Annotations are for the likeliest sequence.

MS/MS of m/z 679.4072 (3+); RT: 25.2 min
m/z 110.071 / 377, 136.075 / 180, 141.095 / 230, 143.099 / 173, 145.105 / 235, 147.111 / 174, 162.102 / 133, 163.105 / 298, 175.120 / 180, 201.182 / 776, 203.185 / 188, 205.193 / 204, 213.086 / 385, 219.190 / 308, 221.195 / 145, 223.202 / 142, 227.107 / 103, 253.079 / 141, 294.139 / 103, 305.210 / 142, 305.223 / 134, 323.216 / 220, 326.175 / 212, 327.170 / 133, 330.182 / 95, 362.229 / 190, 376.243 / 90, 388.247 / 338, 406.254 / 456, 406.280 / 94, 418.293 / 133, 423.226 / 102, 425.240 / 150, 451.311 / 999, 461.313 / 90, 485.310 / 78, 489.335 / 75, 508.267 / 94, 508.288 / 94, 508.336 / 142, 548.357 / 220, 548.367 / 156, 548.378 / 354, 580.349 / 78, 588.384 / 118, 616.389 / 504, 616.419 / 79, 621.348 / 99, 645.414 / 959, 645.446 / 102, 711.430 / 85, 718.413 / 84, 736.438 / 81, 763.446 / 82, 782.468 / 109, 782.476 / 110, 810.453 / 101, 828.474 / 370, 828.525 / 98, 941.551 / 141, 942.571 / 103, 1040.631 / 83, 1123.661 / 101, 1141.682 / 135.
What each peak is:
| m/z | ion |
|---|---|
| 451.311 | y1 |
| 548.367 | y2 |
| 645.414 | y3 |
| 323.216 | y3^2+ |
| 782.476 | y4 |
| 406.254 | b1 |
| 616.389 | b3 |
| 828.474 | b5 |
| 941.551 | b6 |
| 1040.631 | b7 |
| 1141.682 | b8 |
| 485.310 | b2-H2O |
| 810.453 | b5-H2O |
| 1123.661 | b8-H2O |
| 110.071 | imm H |
| 305.210 | whole tag |
What it could be:
#1 [iTRAQ8plex]-TPLPDIVTIHPPK[iTRAQ8plex]: near certain
Formula: C81[13C]14H158N22[15N]2O24 | Calculated mass: 2035.2291 Da | Backbone bonds with an ion: 10 of 12 | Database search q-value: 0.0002 | Precursor neutral mass: 2035.200 Da

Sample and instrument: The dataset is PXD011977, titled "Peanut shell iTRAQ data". Biological source: Arachis hypogaea. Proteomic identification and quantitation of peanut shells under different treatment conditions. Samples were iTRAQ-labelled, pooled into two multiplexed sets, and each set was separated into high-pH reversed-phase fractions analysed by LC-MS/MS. The proteins underwent trypsin digestion. Acquired on TripleTOF 5600.